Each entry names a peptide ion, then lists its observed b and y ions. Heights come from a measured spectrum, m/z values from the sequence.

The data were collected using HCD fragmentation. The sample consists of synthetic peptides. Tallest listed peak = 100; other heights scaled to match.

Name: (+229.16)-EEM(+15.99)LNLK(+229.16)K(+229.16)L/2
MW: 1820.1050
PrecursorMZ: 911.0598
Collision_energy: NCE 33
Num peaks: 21
359.213 74 b1
480.355 8 y4++
488.255 88 b2
489.360 62 y2
537.376 13 y5++
593.918 14 y6++
635.291 23 b3
666.883 17 b7++
667.436 13 y7++
731.957 36 y8++
748.375 22 b4
845.512 100 b8++
846.618 65 y3
862.418 21 b5
959.702 38 y4
975.502 14 b6
1073.745 41 y5
1186.829 24 y6
1332.760 12 b7
1333.864 10 y7
1462.907 6 y8

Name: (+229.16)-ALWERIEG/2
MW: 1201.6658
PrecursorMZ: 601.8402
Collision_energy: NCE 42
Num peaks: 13
205.082 5 y2
301.207 70 b1
318.166 3 y3
414.291 100 b2
443.261 39 b5++
474.267 38 y4
499.803 5 b6++
564.324 7 b7++
600.371 72 b3
603.310 7 y5
729.413 39 b4
789.389 16 y6
902.473 14 y7

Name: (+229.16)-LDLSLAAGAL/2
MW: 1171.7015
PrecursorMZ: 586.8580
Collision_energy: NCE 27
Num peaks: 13
132.102 38 y1
203.139 47 y2
260.160 24 y3
331.198 29 y4
402.235 9 y5
458.281 6 b2
571.365 15 b3
658.397 32 b4
771.481 85 b5
842.518 100 b6
913.556 65 b7
970.577 71 b8
1041.614 24 b9

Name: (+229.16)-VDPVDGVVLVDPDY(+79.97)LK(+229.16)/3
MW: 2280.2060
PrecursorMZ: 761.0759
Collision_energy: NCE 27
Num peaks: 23
376.276 13 y1
424.212 1 y4++
444.266 4 b2
472.738 100 y5++
489.360 8 y2
530.252 32 y6++
579.786 3 y7++
636.328 6 y8++
640.387 4 b4
685.862 2 y9++
732.389 4 y3
755.414 10 b5
812.435 18 b6
847.416 5 y4
911.504 31 b7
944.469 54 y5
1010.572 29 b8
1059.496 44 y6
1123.656 12 b9
1158.565 11 y7
1222.724 9 b10
1271.649 4 y8
1337.751 16 b11

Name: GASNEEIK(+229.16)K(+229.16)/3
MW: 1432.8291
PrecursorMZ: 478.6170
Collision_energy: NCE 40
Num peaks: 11
129.066 29 b2
216.098 8 b3
330.141 2 b4
367.270 100 y2++
376.276 63 y1
423.812 93 y3++
488.334 84 y4++
552.855 48 y5++
609.877 15 y6++
653.393 14 y7++
846.618 3 y3

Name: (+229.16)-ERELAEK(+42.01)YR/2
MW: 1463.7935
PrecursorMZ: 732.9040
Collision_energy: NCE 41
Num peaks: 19
175.119 100 y1
338.182 11 y2
359.213 18 b1
414.742 6 b5++
479.264 21 b6++
508.288 37 y3
515.314 11 b2
553.801 21 y8++
564.317 29 b7++
637.330 9 y4
644.357 8 b3
645.848 14 b8++
708.367 17 y5
757.441 8 b4
821.452 19 y6
828.478 6 b5
950.494 19 y7
957.520 47 b6
1127.626 5 b7

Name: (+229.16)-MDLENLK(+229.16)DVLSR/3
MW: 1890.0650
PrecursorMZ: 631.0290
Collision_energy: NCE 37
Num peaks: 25
175.119 26 y1
262.151 5 y2
361.211 8 b1
375.235 4 y3
473.798 3 y6++
474.303 58 y4
476.238 38 b2
530.340 5 y7++
587.361 16 y8++
589.330 19 y5
651.883 13 y9++
708.425 40 y10++
709.392 100 b8++
718.364 15 b4
758.926 25 b9++
765.938 13 y11++
815.468 14 b10++
832.407 11 b5
858.984 27 b11++
945.491 4 b6
946.588 2 y6
1059.672 1 y7
1173.715 2 y8
1302.758 1 y9
1530.869 1 y11

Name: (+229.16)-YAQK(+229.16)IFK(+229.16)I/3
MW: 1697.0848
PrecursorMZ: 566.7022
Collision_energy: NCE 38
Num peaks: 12
393.234 85 b1
464.271 36 b2
475.297 57 b4++
489.360 51 y2
531.839 57 b5++
553.889 19 y5++
592.329 34 b3
605.373 40 b6++
617.918 35 y6++
636.428 91 y3
653.437 100 y7++
749.512 32 y4

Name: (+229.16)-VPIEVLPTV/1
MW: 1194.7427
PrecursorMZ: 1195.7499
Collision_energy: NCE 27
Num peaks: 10
316.187 4 y3
329.239 24 b1
429.271 3 y4
539.375 6 b3
668.418 17 b4
767.486 41 b5
867.519 11 y8
880.570 100 b6
977.623 2 b7
1078.671 3 b8

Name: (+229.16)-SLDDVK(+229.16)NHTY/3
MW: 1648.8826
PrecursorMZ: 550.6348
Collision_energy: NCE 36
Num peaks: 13
182.081 7 y1
283.129 6 y2
317.202 4 b1
420.188 3 y3
430.286 4 b2
534.231 1 y4
545.313 20 b3
558.837 45 b6++
615.858 100 b7++
660.340 41 b4
684.388 7 b8++
759.409 5 b5
891.489 1 y5

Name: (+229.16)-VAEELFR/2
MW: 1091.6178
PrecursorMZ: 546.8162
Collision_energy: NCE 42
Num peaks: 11
175.119 100 y1
322.187 12 y2
329.239 36 b1
400.276 24 b2
435.271 30 y3
529.318 50 b3
564.314 18 y4
658.361 87 b4
693.357 4 y5
764.394 18 y6
771.445 21 b5

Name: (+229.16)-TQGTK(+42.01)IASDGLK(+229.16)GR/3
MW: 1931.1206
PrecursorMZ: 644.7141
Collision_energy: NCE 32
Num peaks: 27
175.119 4 y1
232.140 2 y2
331.218 5 b1
380.256 100 y5++
394.229 3 b5++
437.769 2 y6++
450.771 2 b6++
459.276 3 b2
481.285 2 y7++
486.290 1 b7++
516.298 1 b3
516.804 3 y8++
573.346 2 y9++
617.346 4 b4
658.398 2 y10++
708.922 1 y11++
737.433 3 y12++
759.504 3 y5
787.451 7 b5
801.462 5 y13++
879.512 5 b13++
900.535 3 b6
961.563 2 y7
971.572 1 b7
1032.600 2 y8
1145.684 1 y9
1173.631 11 b9

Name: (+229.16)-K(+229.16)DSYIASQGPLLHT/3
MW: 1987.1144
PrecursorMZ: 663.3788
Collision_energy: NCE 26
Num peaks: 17
120.066 1 y1
257.124 73 y2
351.731 36 b2++
370.208 13 y3
395.247 4 b3++
476.779 9 b4++
533.321 21 b5++
568.839 22 b6++
612.355 7 b7++
637.367 9 y6
676.385 27 b8++
704.895 57 b9++
753.422 6 b10++
809.964 100 b11++
866.506 93 b12++
923.495 6 y9
1286.674 6 y12

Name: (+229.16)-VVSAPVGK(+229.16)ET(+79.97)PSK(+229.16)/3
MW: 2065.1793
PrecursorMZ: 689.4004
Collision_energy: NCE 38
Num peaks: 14
329.239 50 b1
376.276 23 y1
428.307 26 b2
463.308 6 y2
515.339 21 b3
560.361 100 y3
586.376 30 b4
598.892 14 b8++
642.852 2 y7++
663.413 82 b9++
740.912 3 y9++
753.920 2 b10++
782.497 5 b6
839.519 2 b7